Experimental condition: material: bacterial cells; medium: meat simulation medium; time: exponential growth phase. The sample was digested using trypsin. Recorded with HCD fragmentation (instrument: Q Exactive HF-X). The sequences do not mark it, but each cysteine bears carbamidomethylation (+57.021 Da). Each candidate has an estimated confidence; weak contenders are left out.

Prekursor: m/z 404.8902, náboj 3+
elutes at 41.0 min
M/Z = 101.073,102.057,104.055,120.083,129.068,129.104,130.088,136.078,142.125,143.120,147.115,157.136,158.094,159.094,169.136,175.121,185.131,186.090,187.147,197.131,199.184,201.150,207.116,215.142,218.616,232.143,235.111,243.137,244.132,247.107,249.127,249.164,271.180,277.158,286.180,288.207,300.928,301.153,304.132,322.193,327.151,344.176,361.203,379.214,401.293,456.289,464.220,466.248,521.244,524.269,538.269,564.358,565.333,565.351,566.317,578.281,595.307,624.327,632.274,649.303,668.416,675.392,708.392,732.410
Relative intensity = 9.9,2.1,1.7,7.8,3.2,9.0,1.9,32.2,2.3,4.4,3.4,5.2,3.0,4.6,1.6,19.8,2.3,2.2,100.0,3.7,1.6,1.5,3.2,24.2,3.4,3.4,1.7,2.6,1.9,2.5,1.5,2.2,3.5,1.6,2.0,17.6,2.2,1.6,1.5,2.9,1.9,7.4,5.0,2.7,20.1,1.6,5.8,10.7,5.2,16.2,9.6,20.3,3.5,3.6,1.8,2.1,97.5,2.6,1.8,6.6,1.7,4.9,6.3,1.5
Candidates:
  KN(deam)GYGQYLLR: high
Modified residues: deamidation on N2
Formula: C55H85N15O16
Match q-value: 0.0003
Precursor neutral mass: 1211.649 Da
Annotation: immonium Q at 101.073 | immonium Y at 136.078 | y1-17 at 158.094 | y1 at 175.121 | y3^2+ at 201.150 | b2 at 244.132 | y2-17 at 271.180 | y2 at 288.207 | b3 at 301.153 | y3 at 401.293 | b4 at 464.220 | b5 at 521.244 | y4 at 564.358 | b6-17 at 632.274 | b6 at 649.303 | y5-17 at 675.392 | y6-17 at 732.410